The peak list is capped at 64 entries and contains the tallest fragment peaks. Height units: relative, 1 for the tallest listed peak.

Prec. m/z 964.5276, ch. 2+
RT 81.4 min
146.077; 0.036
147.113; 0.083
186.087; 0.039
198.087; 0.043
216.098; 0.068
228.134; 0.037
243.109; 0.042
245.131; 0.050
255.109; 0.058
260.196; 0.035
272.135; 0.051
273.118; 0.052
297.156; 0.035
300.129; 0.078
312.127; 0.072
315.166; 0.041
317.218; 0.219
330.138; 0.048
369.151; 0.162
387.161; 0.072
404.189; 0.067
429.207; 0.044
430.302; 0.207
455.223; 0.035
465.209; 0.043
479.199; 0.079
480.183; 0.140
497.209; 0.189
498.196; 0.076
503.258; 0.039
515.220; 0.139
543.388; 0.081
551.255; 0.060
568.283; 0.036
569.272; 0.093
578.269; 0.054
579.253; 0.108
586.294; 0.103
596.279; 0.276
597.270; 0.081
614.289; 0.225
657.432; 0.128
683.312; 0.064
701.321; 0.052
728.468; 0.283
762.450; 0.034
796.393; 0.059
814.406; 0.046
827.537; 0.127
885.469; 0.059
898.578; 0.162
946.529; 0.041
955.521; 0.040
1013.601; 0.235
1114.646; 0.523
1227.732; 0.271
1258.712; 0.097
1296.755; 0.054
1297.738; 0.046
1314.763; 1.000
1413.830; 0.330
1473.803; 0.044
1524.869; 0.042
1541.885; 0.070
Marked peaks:
147.113  y_1 +K
260.196  y_2 +I
317.218  y_3 +G
430.302  y_4 +L
543.388  y_5 +I
657.432  y_6 +N
728.468  y_7 +A
827.537  y_8 +V
898.578  y_9 +A
1013.601  y_10 +D
1114.646  y_11 +T
1227.732  y_12 +L
1314.763  y_13 +S
1413.830  y_14 +V
1541.885  y_15 +Q
186.087  b_3 +GGA
243.109  b_4 +G
300.129  b_5 +G
387.161  b_6 +S
515.220  b_7 +Q
614.289  b_8 +V
701.321  b_9 +S
814.406  b_10 +L
1296.755  y_13-H2O
1297.738  y_13-NH3
1524.869  y_15-NH3
762.450  y_15-H2O^2+
369.151  b_6-H2O
497.209  b_7-H2O
498.196  b_7-NH3
596.279  b_8-H2O
683.312  b_9-H2O
796.393  b_10-H2O
272.135  a_5
586.294  a_8
955.521  parent-H2O^2+
198.087  SQ-H2O internal
216.098  SQ internal
228.134  QV internal
255.109  GSQ-H2O internal
273.118  GSQ internal
297.156  SQV-H2O internal
315.166  SQV internal
330.138  GGSQ internal
Candidates, best first: {"GGAGGSQVSLTDAVANILGIK": "confident"}
Formula: C82H142N24O29 | Calculated mass: 1927.0375 Da | Precursor mass error: +1.7 ppm | Bond coverage: 18 of 20 | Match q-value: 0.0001 | Taxon: Psylliodes chrysocephalus | Precursor neutral mass: 1927.041 Da | Order not fixed by the main ion series: G1-A3

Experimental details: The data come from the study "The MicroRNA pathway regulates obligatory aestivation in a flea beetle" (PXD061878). Sample origin: Psylliodes chrysocephalus. Sample conditions: material: whole body, adult females (pool of 4). Digestion was done with trypsin. Instrument: Q Exactive (fragmentation by HCD).